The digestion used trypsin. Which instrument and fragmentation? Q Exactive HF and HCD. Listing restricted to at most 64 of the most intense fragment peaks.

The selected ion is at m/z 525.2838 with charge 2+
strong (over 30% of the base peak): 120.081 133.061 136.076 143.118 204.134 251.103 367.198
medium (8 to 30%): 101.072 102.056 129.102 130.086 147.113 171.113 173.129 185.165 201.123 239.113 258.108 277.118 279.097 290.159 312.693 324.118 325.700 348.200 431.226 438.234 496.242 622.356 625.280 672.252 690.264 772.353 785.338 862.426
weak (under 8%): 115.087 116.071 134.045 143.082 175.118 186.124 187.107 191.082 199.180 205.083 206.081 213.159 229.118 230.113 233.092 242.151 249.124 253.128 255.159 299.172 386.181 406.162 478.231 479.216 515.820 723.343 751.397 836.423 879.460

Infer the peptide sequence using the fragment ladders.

Precursor: m/z 525.2838; charge: 2+; neutral mass: 1048.553 Da.

With water plus a proton (19.018) as the starting point, the y ladder from the C-terminus reads:
y1 147.113: +128.095 = K
y2 204.134: +57.021 = G
y3 367.198: +163.064 = Y
y4 438.234: +71.036 = A
y6 622.356: +184.122 = possibly A + L/I
y7 751.397: +129.041 = E
y8 879.460: +128.063 = Q
Spacing between the final y ion and MH+: 170.10 = possibly A + V, or G + L/I

The b series goes from the N-terminus, and its starting value is a proton (1.007):
b2 171.113: +170.106 = possibly A + V, or G + L/I
b3 299.172: +128.059 = Q

That gives [gap 170.106]QE[gap 184.122]AYGK; these steps do not settle the rest.

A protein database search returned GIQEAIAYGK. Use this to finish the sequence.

- GI: calculated 170.106, observed 170.106
- AI: calculated 184.121, observed 184.122
Its calculated mass is 1048.555 Da, and the precursor gives 1048.553.

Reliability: 99%
Ion assignments: y1 = 147.113, y2 = 204.134, y3 = 367.198, y4 = 438.234, y6 = 622.356, y7 = 751.397, y8 = 879.460, b2 = 171.113, b3 = 299.172, y1-H2O = 129.102, y1-NH3 = 130.086, y2-H2O = 186.124, y2-NH3 = 187.107, y8-NH3 = 862.426, y8-H2O++ = 431.226, a2 = 143.118, imm Q = 101.072, imm E = 102.056, imm Y = 136.076